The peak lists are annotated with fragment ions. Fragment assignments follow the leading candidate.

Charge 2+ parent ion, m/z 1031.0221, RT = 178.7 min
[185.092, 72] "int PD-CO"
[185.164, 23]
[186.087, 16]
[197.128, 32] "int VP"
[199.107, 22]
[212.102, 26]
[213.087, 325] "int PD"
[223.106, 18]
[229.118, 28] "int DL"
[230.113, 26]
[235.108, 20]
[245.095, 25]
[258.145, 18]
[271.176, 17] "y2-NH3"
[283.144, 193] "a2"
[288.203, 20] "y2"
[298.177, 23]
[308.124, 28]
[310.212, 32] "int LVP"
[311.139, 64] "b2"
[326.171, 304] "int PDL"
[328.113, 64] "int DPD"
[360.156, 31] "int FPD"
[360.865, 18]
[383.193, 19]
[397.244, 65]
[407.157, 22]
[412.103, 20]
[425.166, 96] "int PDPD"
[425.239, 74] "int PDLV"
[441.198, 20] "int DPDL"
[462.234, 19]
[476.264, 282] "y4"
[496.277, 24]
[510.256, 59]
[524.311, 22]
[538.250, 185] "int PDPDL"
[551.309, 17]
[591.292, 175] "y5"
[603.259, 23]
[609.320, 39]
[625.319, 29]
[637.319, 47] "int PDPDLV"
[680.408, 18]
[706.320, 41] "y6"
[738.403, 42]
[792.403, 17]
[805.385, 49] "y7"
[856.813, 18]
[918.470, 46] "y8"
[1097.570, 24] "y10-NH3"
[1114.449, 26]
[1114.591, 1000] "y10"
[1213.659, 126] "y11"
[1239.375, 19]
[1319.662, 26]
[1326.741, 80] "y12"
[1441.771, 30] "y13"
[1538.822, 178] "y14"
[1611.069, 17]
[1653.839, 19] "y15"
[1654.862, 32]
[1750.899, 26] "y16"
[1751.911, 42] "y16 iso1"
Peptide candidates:
- YFPDPDLVPVLVDDGMIR, probability 99%
Formula: C95H145N21O28S | Calculated monoisotopic mass: 2060.0289 Da | Precursor mass error: +0.4 ppm | Share of listed intensity explained: 82% | Backbone bonds with an ion: 13 of 17 | Source protein: Aspartyl/glutamyl-tRNA(Asn/Gln) amidotransferase subunit B (gatB, Q8KAE8) | Position in protein: 270-287 | Organism: Chlorobaculum tepidum

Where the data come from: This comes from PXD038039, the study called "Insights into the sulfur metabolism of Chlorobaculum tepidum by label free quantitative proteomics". The sample was prepared from Chlorobaculum tepidum TLS. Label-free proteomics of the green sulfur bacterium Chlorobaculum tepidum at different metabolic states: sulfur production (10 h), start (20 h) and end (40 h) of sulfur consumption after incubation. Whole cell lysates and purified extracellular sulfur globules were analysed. Sample details: material: whole cell lysate; time: 40 hours post incubation. Proteins were subjected to digestion with trypsin. Frag. method: HCD.